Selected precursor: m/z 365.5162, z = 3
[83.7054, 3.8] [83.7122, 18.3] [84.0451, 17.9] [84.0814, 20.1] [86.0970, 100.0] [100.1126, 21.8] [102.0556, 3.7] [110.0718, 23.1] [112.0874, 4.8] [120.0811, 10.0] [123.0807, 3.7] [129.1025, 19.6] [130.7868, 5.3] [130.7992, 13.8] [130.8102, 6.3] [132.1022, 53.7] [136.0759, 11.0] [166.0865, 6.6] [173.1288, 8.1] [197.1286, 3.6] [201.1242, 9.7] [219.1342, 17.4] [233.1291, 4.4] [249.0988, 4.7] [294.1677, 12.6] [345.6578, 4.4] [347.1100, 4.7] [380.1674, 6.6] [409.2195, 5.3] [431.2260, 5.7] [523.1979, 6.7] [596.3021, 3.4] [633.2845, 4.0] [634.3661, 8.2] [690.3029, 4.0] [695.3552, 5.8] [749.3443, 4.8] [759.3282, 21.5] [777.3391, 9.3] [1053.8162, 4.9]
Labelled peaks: 86.10 (immonium L/I) | 132.10 (y1) | 110.07 (immonium H) | 759.33 (b7-H2O) | 219.13 (y2) | 294.17 (b2) | 201.12 (y2-H2O) | 777.34 (b7) | 380.17 (b7-H2O^2) | 431.23 (b3) | 112.09 (immonium R-NH3) | 749.34 (a7) | 345.66 (b6^2) | 633.28 (b5) | 690.30 (b6)
Top hit: RHHSDGSVSL
Estimated confidence: confident
Also possible: n/a
Precursor mass error: +0.3 ppm
Explained intensity: 56%
Cleavages seen: 7 of 9
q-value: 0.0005
Protein's organism: Homo sapiens
Observed mass: 1093.527 Da
Stretches of unproven order: R1-H2, S4-D5

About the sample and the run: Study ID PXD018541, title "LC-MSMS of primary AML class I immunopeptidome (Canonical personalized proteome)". The specimen is from Homo sapiens. Recorded for this sample: material: leukemic blasts; clinical group: acute myeloid leukemia; extract: MHC class I peptides. The peptides went into the measurement without being digested by a protease. Analysis was carried out on Q Exactive HF.